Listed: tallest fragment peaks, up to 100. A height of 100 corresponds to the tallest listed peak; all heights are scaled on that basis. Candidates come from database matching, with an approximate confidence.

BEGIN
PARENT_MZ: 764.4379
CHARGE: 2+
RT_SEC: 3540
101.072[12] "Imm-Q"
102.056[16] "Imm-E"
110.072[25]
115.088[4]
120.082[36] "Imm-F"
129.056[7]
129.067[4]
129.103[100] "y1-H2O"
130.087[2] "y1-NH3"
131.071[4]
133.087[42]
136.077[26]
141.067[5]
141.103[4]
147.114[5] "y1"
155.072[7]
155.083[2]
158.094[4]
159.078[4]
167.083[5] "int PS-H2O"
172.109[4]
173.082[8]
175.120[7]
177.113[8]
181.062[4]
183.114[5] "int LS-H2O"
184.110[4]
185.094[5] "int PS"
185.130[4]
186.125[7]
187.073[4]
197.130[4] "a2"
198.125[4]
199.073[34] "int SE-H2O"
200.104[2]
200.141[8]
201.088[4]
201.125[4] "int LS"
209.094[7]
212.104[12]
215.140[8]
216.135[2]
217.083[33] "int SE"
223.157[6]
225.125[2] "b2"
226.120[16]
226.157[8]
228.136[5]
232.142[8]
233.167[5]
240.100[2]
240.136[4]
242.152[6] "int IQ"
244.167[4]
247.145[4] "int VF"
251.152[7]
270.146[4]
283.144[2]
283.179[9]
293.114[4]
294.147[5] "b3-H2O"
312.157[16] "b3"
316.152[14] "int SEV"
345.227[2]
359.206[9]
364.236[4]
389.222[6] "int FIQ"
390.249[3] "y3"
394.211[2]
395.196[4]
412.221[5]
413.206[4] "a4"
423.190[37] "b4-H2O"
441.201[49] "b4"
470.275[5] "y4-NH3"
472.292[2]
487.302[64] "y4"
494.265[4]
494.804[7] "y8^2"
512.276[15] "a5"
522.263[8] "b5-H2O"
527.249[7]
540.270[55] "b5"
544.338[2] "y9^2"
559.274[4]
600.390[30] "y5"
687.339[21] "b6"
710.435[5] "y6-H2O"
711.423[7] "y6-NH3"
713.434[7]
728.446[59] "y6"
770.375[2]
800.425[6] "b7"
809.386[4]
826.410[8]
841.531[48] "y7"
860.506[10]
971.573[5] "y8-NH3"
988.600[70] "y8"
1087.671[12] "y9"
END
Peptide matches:
- (-17.03)-QLSEVFIQLPSRK 0.99
Formula: C70H114N18O20
Calculated monoisotopic mass: 1526.8457 Da
Mass error: +10.2 ppm
Share of listed intensity explained: 68%
Bonds covered: 10 of 12
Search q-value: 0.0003
Stretches of unproven order: Q1-L2, S11-R12

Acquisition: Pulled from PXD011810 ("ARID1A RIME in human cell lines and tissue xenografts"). The material is from Homo sapiens. The study identifies chromatin-bound proteins interacting with ARID1A, BRG1 and estrogen receptor alpha in MCF7 breast cancer cells, and with estrogen receptor alpha in ER-positive patient-derived xenografts, using RIME (rapid immunoprecipitation mass spectrometry of endogenous proteins). IgG pull-downs serve as controls, and xenograft samples were quantified by TMT-multiplexed qPLEX-RIME. The sample: treatment: BRG1 immunoprecipitation; extract: chromatin-bound proteins (RIME); method: Q Exactive HF, data-dependent MS2, label-free. Protease for the digest: trypsin. The fragmentation method was HCD.